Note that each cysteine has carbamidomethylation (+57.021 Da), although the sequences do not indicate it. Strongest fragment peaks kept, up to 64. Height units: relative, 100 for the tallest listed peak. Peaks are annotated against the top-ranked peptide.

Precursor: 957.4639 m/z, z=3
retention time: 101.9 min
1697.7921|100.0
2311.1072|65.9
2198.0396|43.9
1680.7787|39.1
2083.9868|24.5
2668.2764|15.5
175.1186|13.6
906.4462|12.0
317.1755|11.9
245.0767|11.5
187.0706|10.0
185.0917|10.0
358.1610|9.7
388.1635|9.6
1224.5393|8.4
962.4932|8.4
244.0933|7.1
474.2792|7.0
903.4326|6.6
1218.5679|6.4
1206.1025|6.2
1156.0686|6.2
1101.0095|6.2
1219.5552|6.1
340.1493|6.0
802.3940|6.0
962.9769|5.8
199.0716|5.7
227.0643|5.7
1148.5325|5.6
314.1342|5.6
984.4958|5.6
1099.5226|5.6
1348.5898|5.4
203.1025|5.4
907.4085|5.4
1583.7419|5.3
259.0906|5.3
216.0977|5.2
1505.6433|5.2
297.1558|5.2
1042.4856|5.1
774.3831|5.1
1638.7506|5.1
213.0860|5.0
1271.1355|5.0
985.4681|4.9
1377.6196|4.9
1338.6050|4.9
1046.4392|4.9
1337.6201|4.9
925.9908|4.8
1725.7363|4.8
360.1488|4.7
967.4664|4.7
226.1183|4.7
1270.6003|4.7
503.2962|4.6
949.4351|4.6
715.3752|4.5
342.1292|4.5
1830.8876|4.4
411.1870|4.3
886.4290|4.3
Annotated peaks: 175.12 y1+ +R; 474.28 y3+ +LW; 774.38 y6+ +NGE; 903.43 y7+ +E; 1218.57 y9+ +WE; 1697.79 y13+; 962.49 y15++ +IL; 2083.99 y16+ +C; 1042.49 y16++; 2198.04 y17+ +N; 1099.52 y17++; 2311.11 y18+ +L; 1156.07 y18++; 2668.28 y21+ +EEV; 203.10 b2+ +TT; 984.50 b16++; 1583.74 y12-NH3+; 1680.78 y13-NH3+; 185.09 b2-H2O+; 314.13 b3-H2O+; 187.07 internal GE; 216.10 internal EN-CO; 244.09 internal EN; 259.09 internal EE; 340.15 internal EEV-H2O; 358.16 internal EEV; 388.16 internal LNC
Candidate: TTEEVLNCILPPREWEENGELWR (prob. 0.99)
Chemical formula: C126H192N34O41S
Mass error: -0.2 ppm
Matched intensity: 67%
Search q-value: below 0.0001
Protein: Uncharacterized protein (g.15284, A0A1B6EJI5)
Measured neutral mass: 2869.370 Da

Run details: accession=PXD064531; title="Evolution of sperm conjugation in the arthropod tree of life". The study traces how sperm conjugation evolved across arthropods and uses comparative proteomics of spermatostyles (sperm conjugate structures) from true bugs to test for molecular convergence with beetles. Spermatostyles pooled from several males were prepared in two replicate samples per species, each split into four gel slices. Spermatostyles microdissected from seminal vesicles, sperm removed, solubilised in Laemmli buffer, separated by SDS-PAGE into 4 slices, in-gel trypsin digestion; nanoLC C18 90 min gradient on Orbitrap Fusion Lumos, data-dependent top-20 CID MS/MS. Enzymatic digestion was performed using trypsin. Recorded on Orbitrap Fusion Lumos.